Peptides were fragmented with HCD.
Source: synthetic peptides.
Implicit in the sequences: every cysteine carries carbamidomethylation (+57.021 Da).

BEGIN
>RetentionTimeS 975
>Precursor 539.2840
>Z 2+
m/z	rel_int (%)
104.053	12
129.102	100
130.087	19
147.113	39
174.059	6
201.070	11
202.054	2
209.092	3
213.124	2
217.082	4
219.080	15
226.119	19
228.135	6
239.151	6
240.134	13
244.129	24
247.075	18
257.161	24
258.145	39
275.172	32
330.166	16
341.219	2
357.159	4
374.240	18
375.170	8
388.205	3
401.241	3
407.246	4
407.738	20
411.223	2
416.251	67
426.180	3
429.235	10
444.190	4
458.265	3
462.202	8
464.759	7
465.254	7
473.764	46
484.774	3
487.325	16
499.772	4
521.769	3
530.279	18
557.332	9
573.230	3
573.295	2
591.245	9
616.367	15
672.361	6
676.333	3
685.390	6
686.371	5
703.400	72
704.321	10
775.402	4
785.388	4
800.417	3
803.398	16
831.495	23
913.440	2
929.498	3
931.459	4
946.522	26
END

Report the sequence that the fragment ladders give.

The precursor sits at m/z 539.2840 with charge 2+, so the neutral mass is 1076.553 Da.

Reading the y ions from the C-terminus, with water plus a proton (19.018) as the start:
y1 147.113: +128.095 = K
y2 275.172: +128.059 = Q
y3 374.240: +99.068 = V
y4 487.325: +113.085 = L/I
y5 616.367: +129.042 = E
y6 703.400: +87.033 = S
y7 831.495: +128.095 = K
y8 946.522: +115.027 = D
From the final y ion to the full peptide (MH+): 131.04 = M

b ladder from the N-terminus, baseline proton = 1.007:
b2 247.075: +246.068 = a gap that fits D + M (order open)
b3 375.170: +128.095 = K
b4 462.202: +87.032 = S
b5 591.245: +129.043 = E
b7 803.398: +212.153 = a gap that fits L/I + V (order open)
b8 931.459: +128.061 = Q
From the end of the b ladder to the whole peptide (MH+, less water): 128.09 = K

The peptide matched here is MDKSELVQK; its mass is calculated as 1076.554 Da. Note that the steps do not separate L from I.

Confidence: 99%
What each peak is: y1 (147.11); y2 (275.17); y3 (374.24); y4 (487.33); y5 (616.37); y6 (703.40); y7 (831.50); y7++ (416.25); y8 (946.52); y8++ (473.76); b2 (247.08); b3 (375.17); b4 (462.20); b5 (591.25); b7 (803.40); b8 (931.46); y1-H2O (129.10); y1-NH3 (130.09); y2-H2O (257.16); y2-NH3 (258.15); y6-H2O (685.39); y6-NH3 (686.37); y7-H2O++ (407.25); y7-NH3++ (407.74); y8-NH3 (929.50); y8-H2O++ (464.76); y8-NH3++ (465.25); b3-H2O (357.16); b4-H2O (444.19); b5-H2O (573.23); b7-H2O (785.39); b8-H2O (913.44); a2 (219.08); a7 (775.40); p-H2O++ (530.28); internal SE (217.08); internal VQ (228.14); internal DK (244.13); internal SEL (330.17); internal LVQ (341.22); internal SELV (429.24); internal KSEL (458.27); imm(M) (104.05)